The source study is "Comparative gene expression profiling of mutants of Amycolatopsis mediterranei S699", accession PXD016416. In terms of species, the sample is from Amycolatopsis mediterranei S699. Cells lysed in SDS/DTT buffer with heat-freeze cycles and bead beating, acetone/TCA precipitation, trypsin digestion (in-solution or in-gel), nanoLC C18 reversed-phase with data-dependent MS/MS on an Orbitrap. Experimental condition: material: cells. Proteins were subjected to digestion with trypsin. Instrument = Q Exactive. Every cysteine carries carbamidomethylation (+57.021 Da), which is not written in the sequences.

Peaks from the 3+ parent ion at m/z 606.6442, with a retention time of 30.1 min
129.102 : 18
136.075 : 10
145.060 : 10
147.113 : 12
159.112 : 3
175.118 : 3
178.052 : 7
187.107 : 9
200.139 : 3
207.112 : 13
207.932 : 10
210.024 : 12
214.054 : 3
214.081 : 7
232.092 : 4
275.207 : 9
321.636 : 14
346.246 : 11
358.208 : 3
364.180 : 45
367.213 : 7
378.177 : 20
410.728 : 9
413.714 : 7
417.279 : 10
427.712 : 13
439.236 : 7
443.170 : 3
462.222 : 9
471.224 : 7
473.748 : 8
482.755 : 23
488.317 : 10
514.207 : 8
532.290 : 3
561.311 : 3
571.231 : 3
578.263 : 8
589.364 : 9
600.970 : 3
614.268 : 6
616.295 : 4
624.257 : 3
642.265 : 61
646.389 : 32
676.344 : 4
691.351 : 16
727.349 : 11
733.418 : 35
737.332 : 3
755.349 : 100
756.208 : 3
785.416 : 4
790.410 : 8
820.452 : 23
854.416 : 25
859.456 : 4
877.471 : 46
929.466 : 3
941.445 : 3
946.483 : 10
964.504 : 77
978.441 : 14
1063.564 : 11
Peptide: TM[Oxidation]GHAGAIVSGSSGTAAAKK (high)
PTMs: oxidation on M2
Formula: C74H128N24O27S
Share of listed intensity explained: 83%
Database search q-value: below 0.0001
Species: Amycolatopsis mediterranei
Precursor neutral mass: 1816.911 Da
Fragment matches: 129.102: y1-H2O, 145.060: int SG, 147.113: y1, 159.112: int VS-CO, 187.107: int VS, 200.139: int AK, 214.081: int SGS-H2O, 232.092: int SGS, 275.207: y2, 321.636: b7^2, 346.246: y3, 358.208: y8-H2O^2, 367.213: y8^2, 378.177: b8^2, 410.728: y9^2, 417.279: y4, 427.712: b9^2, 439.236: y10^2, 443.170: b4, 462.222: b10-H2O^2, 471.224: b10^2, 473.748: y11-H2O^2, 482.755: y11^2, 488.317: y5, 514.207: b5, 532.290: y12^2, 571.231: b6, 578.263: b7-CH4SO, 589.364: y6, 600.970: precursor-NH3^3, 614.268: a7, 624.257: b7-H2O, 642.265: b7, 646.389: y7, 691.351: b8-CH4SO, 727.349: a8, 733.418: y8, 737.332: b8-H2O, 755.349: b8, 785.416: y18^2, 820.452: y9, 854.416: b9, 859.456: y10-H2O, 877.471: y10, 941.445: b10, 946.483: y11-H2O, 964.504: y11, 1063.564: y12